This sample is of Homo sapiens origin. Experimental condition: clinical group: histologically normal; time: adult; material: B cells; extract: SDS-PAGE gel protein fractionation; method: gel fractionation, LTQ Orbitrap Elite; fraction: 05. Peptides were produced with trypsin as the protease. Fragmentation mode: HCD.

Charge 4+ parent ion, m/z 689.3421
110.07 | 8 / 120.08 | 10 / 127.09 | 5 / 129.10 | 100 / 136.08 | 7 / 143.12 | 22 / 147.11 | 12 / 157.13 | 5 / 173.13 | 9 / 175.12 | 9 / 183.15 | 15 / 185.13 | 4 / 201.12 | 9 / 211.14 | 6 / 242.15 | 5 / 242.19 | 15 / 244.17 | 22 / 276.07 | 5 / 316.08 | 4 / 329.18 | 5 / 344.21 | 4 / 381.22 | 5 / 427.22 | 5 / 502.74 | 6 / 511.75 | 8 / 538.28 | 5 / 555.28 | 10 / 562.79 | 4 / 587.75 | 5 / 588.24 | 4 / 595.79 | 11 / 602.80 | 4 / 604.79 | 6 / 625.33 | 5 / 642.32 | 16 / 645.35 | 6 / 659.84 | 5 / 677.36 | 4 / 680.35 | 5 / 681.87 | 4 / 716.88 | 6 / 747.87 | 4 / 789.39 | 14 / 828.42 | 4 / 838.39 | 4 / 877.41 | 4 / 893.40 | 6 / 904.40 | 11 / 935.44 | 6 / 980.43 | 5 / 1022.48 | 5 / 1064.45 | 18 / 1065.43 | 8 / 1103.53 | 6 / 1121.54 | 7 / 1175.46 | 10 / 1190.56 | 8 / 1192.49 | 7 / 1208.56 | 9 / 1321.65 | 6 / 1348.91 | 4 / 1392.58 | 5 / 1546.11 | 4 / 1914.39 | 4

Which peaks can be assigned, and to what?
- 147.11: y1 +K
- 244.17: y2 +P
- 381.22: y3 +H
- 555.28: y5 +SS
- 642.32: y6 +S
- 789.39: y7 +F
- 904.40: y8 +D
- 1064.45: y9 +C[Carbamidomethyl]
- 1192.49: y10 +Q
- 1208.56: y22^2+
- 838.39: y23^3+ +P
- 242.19: b2 +IK
- 681.87: b13^2+
- 129.10: y1-18
- 1175.46: y10-17
- 587.75: y10-18^2+
- 588.24: y10-17^2+
- 716.88: b14-17^2+
- 329.18: internal SLQ
- 427.22: internal PLSE
- 677.36: internal PLSEIH
- 110.07: immonium H
- 120.08: immonium F

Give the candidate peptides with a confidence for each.
1. IKPLSEIHSGNSVSLQC[Carbamidomethyl]DFSSSHPK (high)

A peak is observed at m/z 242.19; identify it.
That's b2 at m/z 242.19, in other words the first 2 residues (IK), charge 1+.

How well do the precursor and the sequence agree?
m/z (calc) = 689.3433; error = -1.8 ppm.

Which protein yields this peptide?
B-cell receptor CD22 (CD22, P20273), residues 513 to 537.